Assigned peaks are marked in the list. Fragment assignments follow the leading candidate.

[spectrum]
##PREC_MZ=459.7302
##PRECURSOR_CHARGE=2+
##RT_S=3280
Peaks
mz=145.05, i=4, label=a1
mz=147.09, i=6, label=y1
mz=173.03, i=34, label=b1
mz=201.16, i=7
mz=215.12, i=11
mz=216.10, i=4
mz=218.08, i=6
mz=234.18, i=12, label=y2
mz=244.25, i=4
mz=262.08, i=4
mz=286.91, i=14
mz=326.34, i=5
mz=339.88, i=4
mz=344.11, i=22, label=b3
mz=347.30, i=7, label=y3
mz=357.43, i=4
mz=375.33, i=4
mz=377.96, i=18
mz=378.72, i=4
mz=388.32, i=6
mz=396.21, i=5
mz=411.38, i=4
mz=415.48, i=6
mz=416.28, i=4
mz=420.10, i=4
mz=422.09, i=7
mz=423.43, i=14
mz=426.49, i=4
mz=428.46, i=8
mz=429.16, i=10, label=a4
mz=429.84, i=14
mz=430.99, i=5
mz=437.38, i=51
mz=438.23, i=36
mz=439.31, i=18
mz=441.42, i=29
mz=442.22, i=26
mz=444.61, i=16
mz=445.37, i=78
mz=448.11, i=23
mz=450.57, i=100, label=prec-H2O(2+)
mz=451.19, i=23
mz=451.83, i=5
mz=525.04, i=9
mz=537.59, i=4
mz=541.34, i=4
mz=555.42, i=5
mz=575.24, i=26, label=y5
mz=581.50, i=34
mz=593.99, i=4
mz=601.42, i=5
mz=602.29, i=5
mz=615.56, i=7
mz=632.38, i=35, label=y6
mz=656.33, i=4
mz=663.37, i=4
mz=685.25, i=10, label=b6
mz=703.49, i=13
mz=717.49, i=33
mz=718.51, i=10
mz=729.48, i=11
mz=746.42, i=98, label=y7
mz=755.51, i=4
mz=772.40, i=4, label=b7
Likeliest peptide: (carb)-ENGIDLSK
Reliability: 90%
Elemental formula: C37H63N11O16
Monoisotopic mass: 917.4454 Da
Explained intensity: 37%
Bond coverage: 6 of 7
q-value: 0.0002
Protein match: Chaperone protein DnaK (dnaK, P17820)
Residues: 217-224
Observed mass: 917.446 Da
Stretches of unproven order: I4-D5

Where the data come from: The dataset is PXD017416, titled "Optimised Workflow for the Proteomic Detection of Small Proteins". This sample is of Bacillus subtilis subsp. subtilis str. 168 origin. The peptides result from digestion with trypsin. Fragmentation | CID. Expect fragment mass errors of up to 0.5 m/z.